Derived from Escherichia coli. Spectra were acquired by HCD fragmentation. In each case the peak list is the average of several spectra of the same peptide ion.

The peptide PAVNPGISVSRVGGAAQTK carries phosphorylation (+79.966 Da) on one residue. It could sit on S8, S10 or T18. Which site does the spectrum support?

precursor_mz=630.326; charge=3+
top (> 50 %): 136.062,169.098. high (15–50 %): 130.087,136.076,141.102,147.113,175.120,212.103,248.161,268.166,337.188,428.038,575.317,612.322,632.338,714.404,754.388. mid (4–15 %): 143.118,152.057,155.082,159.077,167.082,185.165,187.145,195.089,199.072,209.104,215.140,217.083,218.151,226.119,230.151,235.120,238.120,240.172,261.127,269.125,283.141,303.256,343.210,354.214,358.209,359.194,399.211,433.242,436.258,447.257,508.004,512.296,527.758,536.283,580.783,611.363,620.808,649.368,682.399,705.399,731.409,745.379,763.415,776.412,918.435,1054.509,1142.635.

S10 accounts for y10^2 at 527.758 and y10 at 1054.509, which S8 cannot do. A modification at S10 accounts for y2 at 248.161, y6 at 575.317 and y8 at 731.409, whereas one at T18 does not. site: S10 | peptide: PAVNPGISVS(+79.97)RVGGAAQTK.

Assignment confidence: probable, 90%
Alternative assignments: PAVNPGIS(+79.97)VSRVGGAAQTK	outside chance, 10%
Identified fragments, taking the likeliest candidate:
  169.098 b2
  141.102 a2
  632.338 y7
  268.166 b3
  147.113 y1
  248.161 y2
  130.087 y1-NH3
  754.388 y15^2
  212.103 internal NP
  575.317 y6
  155.082 internal PG
  705.399 y15-H3PO4^2
  731.409 y8
  1054.509 y10
  240.172 a3
  359.194 y3-NH3
  269.125 internal NPG
  230.151 y2-H2O
  447.257 y4
  1142.635 y12-H3PO4
  527.758 y10^2
  358.209 y3-H2O
  745.379 y15-H2O^2
  620.808 y12^2
  649.368 b7
  536.283 b6